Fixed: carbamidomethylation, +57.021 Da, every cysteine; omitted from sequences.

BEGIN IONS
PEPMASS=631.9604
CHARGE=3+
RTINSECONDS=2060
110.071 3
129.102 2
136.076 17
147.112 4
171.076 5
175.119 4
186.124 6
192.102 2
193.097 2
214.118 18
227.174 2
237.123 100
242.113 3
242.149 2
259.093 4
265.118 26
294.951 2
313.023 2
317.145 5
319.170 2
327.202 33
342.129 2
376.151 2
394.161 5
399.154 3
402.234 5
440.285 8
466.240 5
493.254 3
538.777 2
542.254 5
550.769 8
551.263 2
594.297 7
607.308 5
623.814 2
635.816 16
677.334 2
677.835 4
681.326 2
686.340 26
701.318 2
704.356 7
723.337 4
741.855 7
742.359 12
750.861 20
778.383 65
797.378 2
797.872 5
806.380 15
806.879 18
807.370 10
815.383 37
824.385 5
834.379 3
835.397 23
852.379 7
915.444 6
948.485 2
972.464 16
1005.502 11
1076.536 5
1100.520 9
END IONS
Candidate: TYEETGLQGHPSQFSGR (confidence 0.99)
Theoretical neutral mass: 1892.8653 Da
Precursor error: -3.1 ppm
Organism: Homo sapiens
Assigned peaks: 110.071 is imm H; 136.076 is imm Y; 175.119 is y1; 237.123 is a2; 242.149 is int(LQ); 259.093 is int(EE); 265.118 is b2; 319.170 is y3; 376.151 is b3-H2O; 394.161 is b3; 466.240 is y4; 542.254 is y10-NH3++; 550.769 is y10++; 594.297 is y5; 607.308 is y11++; 635.816 is y12++; 677.334 is y13-H2O++; 681.326 is y6; 686.340 is y13++; 741.855 is y14-H2O++; 742.359 is y14-H2O++ isotope; 750.861 is y14++; 778.383 is y7; 806.380 is y15-H2O++; 806.879 is y15-H2O++ isotope; 815.383 is y15++; 915.444 is y8; 972.464 is y9; 1100.520 is y10

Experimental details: The sample derives from Homo sapiens. Fragmentation technique: HCD.